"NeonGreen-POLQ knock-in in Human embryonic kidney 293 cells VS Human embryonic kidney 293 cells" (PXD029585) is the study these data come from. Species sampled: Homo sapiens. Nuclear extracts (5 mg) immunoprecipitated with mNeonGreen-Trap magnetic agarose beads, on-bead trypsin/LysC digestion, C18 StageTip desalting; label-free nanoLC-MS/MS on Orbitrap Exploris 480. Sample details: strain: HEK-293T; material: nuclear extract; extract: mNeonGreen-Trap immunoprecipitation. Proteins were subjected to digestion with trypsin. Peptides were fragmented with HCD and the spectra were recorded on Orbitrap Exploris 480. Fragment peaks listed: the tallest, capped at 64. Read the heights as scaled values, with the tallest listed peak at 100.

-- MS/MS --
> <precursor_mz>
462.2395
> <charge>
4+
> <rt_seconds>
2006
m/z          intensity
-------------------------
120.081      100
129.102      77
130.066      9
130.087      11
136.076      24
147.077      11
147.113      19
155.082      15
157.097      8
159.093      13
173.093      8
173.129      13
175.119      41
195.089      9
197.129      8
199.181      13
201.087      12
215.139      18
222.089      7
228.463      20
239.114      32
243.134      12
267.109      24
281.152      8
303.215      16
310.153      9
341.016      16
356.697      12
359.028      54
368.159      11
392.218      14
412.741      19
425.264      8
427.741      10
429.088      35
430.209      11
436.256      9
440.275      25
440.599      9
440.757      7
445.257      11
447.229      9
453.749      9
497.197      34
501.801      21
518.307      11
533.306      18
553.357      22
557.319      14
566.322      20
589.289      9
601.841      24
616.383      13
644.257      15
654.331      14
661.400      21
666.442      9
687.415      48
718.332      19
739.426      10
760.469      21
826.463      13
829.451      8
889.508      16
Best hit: HETEFAELEVKTREK, 0.99
Modifications: none
Monoisotopic mass: 1844.9268 Da
Share of listed intensity explained: 41%
Source protein: YEATS domain-containing protein 4 (YEATS4, O95619)
Position in protein: 168-182
Species: Homo sapiens
Observed mass: 1844.929 Da
Order taken from the database: H1-E2, T12-E14
Peak identities: F immonium (120.081), y1-H2O (129.102), y2-NH3++ (130.066), y1-NH3 (130.087), y1 (147.113), a2 (239.114), b2 (267.109), b3 (368.159), y7-H2O++ (436.256), y7++ (445.257), b4 (497.197), y8++ (501.801), y4 (533.306), y9-H2O++ (557.319), y9++ (566.322), y10++ (601.841), y5 (661.400), y6 (760.469), y7 (889.508)